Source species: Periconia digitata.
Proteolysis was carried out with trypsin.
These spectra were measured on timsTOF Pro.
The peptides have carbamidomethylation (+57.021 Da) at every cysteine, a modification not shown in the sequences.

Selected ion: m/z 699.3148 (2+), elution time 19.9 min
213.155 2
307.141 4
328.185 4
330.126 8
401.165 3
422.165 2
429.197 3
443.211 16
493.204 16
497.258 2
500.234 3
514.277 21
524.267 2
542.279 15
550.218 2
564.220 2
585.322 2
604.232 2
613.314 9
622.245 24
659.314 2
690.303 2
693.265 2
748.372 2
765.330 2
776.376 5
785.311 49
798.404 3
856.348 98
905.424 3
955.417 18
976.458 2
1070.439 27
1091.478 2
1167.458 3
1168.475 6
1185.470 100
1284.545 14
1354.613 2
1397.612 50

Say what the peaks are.
y2 (307.141), y3 (422.165), y4 (493.204), y5 (622.245), y6 (785.311), y7 (856.348), y8 (955.417), y9 (1070.439), y10 (1185.470), y11 (1284.545), b2 (213.155), b3 (328.185), b4 (443.211), b5 (542.279), b6 (613.314), b7 (776.376), b8 (905.424), b9 (976.458), b10 (1091.478), y5-H2O (604.232), y10-H2O (1167.458), b5-H2O (524.267), a6 (585.322), prec-H2O++ (690.303), prec (1397.612), internal VDD (330.126), internal DDVA (401.165), internal VDDV (429.197)

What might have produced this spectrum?
LVDDVAYEADCK
Reliability: 99%